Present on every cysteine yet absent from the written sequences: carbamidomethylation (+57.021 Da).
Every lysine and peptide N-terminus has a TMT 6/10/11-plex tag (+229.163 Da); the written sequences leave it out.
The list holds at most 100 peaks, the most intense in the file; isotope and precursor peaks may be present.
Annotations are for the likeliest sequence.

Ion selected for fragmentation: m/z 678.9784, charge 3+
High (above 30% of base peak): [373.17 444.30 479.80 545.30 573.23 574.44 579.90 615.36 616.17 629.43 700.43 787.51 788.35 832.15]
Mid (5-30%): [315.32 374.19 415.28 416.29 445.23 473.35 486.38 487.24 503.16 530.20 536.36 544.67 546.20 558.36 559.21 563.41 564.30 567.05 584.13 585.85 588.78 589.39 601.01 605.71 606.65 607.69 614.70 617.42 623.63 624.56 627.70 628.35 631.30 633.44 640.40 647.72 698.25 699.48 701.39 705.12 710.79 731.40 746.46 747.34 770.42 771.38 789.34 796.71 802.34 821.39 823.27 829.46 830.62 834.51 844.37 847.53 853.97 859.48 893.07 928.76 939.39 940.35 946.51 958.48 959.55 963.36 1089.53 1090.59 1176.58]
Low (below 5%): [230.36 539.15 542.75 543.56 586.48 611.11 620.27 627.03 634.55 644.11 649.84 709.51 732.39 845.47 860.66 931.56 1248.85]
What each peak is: 373.17: y3+ | 444.30: y4+ | 559.21: y5+ | 731.40: y7+ | 788.35: y8+ | 859.48: y9+ | 946.51: y10+ | 487.24: b3+ | 558.36: b4+ | 629.43: b5+ | 700.43: b6+ | 829.46: b7+ | 415.28: b7++ | 958.48: b8+ | 479.80: b8++ | 1089.53: b9+ | 545.30: b9++ | 1176.58: b10+ | 588.78: b10++ | 624.56: b11++ | 710.79: b13++ | 796.71: b15++ | 832.15: b16++ | 770.42: y8-H2O+ | 579.90: b10-H2O++ | 615.36: b11-H2O++ | 787.51: b15-H2O++ | 374.19: y3+ isotope | 445.23: y4+ isotope | 701.39: b6+ isotope | 732.39: y7+ isotope | 789.34: y8+ isotope | 830.62: b7+ isotope | 860.66: y9+ isotope | 959.55: b8+ isotope | 1090.59: b9+ isotope
First choice: DAAAAAEEMSAGDGDAPTR, high
Modifications: only the fixed ones
Molecular formula: C78[13C]4H132N23[15N]O34S
Error: -1.4 ppm
Matched intensity: 65%
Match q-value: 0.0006
Species: Pelagomonas calceolata
Observed mass: 2033.913 Da

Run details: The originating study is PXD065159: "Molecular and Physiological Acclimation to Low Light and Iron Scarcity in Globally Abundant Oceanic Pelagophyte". Source species: Pelagomonas calceolata. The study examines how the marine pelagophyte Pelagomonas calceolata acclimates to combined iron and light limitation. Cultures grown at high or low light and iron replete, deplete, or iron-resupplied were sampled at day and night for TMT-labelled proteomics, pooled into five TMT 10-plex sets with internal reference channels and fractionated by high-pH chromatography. Sample conditions: strain: CCMP1756; material: cells; medium: Aquil synthetic seawater; mixed conditions: iron replete, deplete and resupply at high and low light, day and night, plus pooled reference; fraction: 4. The enzyme used for digestion was trypsin. Fragmentation: CID; instrument: LTQ Orbitrap Velos. Expect fragment mass errors of up to 0.5 m/z.